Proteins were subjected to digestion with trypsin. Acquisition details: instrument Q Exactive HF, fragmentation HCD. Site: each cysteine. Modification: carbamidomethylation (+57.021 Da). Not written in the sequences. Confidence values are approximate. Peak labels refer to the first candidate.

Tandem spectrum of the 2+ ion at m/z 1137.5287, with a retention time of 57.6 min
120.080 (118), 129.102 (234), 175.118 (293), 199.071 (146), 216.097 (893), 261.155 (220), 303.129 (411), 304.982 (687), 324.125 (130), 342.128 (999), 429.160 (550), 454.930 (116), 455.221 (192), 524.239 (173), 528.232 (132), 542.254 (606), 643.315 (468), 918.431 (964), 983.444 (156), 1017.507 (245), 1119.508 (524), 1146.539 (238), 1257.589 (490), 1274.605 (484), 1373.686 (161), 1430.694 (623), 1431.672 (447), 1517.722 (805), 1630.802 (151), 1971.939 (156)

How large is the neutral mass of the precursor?
By the relation M = (m/z − 1.00728) × 2, M is 2273.043 Da.

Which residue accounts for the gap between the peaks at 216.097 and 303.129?
Taking the difference yields 87.032, in agreement with serine (S), residue mass 87.032.

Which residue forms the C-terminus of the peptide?
It is lysine (K).

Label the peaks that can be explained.
120.080 (immonium F), 129.102 (y1-H2O), 199.071 (b2-NH3), 216.097 (b2), 261.155 (y2), 303.129 (b3), 342.128 (internal PED), 429.160 (internal SPED), 643.315 (y6), 918.431 (y8), 983.444 (b10-NH3), 1017.507 (y9), 1146.539 (y10), 1257.589 (y11-NH3), 1274.605 (y11), 1373.686 (y12), 1430.694 (y13), 1517.722 (y14), 1630.802 (y15), 1971.939 (y18)

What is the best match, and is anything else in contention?
  SQSPEDLSGVQEVFQTSGHNK | 0.99

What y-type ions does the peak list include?
y2, y6, y8, y9, y10, y11, y12, y13, y14, y15 and y18.